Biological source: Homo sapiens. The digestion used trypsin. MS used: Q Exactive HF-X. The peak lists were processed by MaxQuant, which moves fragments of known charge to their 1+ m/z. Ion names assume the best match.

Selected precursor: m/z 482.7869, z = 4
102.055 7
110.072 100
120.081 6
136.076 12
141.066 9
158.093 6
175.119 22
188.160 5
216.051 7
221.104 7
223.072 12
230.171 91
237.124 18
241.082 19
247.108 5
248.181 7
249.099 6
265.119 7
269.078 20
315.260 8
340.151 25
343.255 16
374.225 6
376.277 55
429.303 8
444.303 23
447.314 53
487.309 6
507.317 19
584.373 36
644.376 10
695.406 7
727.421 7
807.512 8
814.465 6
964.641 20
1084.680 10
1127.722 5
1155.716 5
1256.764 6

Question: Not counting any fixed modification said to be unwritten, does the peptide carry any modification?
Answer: Yes: a TMT 6/10/11-plex tag on the N-terminus, a TMT 6/10/11-plex tag on K6 and a TMT 6/10/11-plex tag on K11.

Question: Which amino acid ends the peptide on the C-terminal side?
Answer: Lysine, written K.

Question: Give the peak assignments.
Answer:
  376.277 y1
  507.317 y2
  644.376 y3
  343.255 b1
  444.303 b2
  727.421 b5
  1084.680 b6
  1155.716 b7
  315.260 a1
  1127.722 a7
  695.406 int. K[TMT6plex]AEH
  102.055 immonium E
  110.072 immonium H
  230.171 whole tag

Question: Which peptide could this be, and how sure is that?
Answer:
#1 [TMT6plex]-LTPADK[TMT6plex]AEHMK[TMT6plex]	99%

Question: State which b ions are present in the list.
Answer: b1, b2, b5, b6 and b7.

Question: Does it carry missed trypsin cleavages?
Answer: Cleavage was missed after K6, for a total of 1.